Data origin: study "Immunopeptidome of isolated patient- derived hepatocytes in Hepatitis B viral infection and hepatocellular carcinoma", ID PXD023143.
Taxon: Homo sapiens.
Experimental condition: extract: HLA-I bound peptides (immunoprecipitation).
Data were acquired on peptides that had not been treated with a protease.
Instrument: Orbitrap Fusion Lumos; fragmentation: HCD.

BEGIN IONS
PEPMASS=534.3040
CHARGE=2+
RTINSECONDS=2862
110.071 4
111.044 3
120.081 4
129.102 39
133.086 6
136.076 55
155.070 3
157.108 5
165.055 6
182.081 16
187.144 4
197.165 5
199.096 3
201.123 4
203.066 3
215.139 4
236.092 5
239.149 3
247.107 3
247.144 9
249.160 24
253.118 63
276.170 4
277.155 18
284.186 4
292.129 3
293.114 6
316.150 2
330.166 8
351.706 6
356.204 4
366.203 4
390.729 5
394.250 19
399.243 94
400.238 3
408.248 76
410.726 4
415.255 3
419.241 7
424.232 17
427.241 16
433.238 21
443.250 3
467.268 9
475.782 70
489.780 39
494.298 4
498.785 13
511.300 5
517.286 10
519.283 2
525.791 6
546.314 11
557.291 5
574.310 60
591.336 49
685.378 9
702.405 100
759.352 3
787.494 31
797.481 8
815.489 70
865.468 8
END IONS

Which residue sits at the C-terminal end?
Residue: alanine (A).

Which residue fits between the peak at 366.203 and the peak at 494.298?
Observed difference: 128.095. Matching residue: lysine (K). Residue mass: 128.095.

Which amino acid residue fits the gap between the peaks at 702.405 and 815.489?
The peaks are 113.084 apart, matching leucine or isoleucine (L/I) with residue mass 113.084.

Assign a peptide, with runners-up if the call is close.
RQAAFKLYA
Match probability: 99%
Close rivals: none in contention

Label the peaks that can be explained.
b6 at 702.405, b7-H2O++ at 399.243, b7++ at 408.248, b7 at 815.489, y2 at 253.118, b5 at 574.310, Imm-Y at 136.076, b8++ at 489.780, a7 at 787.494, internal LY-CO at 249.160, internal LY at 277.155, b4 at 427.241, a5 at 546.314, b6-NH3 at 685.378, b7-H2O at 797.481, b6++ at 351.706, p-NH3++ at 525.791, Imm-F at 120.081, b3 at 356.204, internal FK at 276.170, y3 at 366.203, y4 at 494.298